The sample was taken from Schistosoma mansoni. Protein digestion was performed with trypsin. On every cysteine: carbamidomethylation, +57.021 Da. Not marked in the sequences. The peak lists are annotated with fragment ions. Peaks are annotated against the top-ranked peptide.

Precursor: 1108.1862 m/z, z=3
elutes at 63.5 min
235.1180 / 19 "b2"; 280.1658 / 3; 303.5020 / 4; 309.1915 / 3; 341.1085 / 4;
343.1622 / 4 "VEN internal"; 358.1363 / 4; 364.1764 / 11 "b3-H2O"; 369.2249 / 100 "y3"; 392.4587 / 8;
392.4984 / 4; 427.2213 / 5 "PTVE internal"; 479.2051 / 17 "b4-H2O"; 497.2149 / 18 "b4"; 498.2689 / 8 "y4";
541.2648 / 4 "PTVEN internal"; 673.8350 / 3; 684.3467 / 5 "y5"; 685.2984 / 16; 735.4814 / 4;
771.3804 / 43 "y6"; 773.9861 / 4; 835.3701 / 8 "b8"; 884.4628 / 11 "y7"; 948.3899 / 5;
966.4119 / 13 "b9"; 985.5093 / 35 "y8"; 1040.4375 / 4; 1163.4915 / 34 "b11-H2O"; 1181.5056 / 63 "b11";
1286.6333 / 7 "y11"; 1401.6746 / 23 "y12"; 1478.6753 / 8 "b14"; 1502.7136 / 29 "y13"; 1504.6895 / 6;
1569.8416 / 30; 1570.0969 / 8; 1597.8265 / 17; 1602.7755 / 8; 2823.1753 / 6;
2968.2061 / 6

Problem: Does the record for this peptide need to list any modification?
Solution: No reportable modification.

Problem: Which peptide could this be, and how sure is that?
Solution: HPFDPPSGMSQPTVENVTDDSVTLSWEPPR
Confidence: 99%